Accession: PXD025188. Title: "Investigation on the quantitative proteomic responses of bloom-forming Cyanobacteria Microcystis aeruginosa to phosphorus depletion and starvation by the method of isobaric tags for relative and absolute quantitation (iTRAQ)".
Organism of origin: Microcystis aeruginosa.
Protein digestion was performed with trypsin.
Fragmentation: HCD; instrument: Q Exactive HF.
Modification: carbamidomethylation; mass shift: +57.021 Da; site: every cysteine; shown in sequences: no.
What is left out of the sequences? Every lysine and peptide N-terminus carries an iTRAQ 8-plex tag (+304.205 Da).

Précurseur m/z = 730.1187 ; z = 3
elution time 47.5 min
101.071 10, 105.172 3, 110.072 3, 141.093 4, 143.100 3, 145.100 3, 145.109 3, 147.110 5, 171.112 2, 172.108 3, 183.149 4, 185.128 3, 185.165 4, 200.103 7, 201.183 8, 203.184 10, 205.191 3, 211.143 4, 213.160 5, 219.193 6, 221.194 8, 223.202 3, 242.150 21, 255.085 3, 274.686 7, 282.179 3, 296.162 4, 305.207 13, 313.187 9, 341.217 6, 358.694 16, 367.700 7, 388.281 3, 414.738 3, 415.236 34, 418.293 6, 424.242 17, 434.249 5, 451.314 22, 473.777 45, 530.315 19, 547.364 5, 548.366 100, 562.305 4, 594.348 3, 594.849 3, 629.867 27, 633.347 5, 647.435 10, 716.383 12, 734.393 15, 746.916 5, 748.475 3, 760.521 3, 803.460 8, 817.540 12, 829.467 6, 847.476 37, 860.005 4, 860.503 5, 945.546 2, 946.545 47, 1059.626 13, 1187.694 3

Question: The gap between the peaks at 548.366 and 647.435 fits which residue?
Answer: The separation is 99.069, consistent with valine (V) at residue mass 99.068.

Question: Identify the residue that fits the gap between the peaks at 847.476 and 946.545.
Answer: The residue mass of valine (V) is 99.068, which matches the gap of 99.069.

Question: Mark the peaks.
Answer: {"imm Q": 101.071, "int. LG": 171.112, "int. QA-CO": 172.108, "int. AL": 185.128, "int. IV-CO": 185.165, "int. QA": 200.103, "int. IV": 213.160, "int. LQ": 242.150, "y2++": 274.686, "int. LQA": 313.187, "int. VLQ": 341.217, "b1": 434.249, "y1": 451.314, "y2": 548.366, "b2": 562.305, "b3": 633.347, "y3": 647.435, "b4-H2O": 716.383, "b4": 734.393, "y4": 760.521, "y5": 817.540, "b5-H2O": 829.467, "b5": 847.476, "b6": 946.545, "b7": 1059.626, "b8": 1187.694}

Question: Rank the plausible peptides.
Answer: EQATIVLQALGLVPK [0.99]